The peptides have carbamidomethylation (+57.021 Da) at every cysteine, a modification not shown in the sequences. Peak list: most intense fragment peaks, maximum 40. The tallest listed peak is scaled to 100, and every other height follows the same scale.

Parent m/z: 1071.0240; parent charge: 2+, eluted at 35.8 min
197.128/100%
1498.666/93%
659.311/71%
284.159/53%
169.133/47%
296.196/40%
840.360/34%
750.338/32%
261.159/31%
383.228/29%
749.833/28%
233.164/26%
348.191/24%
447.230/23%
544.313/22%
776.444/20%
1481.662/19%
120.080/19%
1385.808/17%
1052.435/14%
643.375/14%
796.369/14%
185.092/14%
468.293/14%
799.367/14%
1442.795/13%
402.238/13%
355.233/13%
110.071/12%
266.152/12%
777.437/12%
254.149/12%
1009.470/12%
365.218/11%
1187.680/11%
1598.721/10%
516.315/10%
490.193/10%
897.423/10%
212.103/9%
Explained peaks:
ion	m/z
H immonium	110.071
F immonium	120.080
internal PV-CO	169.133
internal SP	185.092
internal PV	197.128
internal PN	212.103
a2	233.164
b2	261.159
internal SPV	284.159
internal PVV	296.196
b3	348.191
internal SPVV	383.228
y3	447.230
internal PNYD	490.193
a5	516.315
b5	544.313
b6	643.375
y5	659.311
y12^2	749.833
y12^2 M+1	750.338
y6	796.369
y13^2	799.367
y15^2	897.423
y8	1009.470
y12-NH3	1481.662
y12	1498.666
Potential peptides:
* FLSPVVPNYDNVHPN(+0.98)YHK (very likely)
PTMs: deamidation on N15; Chemical formula: C100H141N25O28; Precursor error: -2.0 ppm; From protein: Eukaryotic translation initiation factor 3 subunit L (EIF3L, Q9Y262); Protein positions: 420-437

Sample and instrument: The specimen is from Homo sapiens. Fragmentation type: HCD.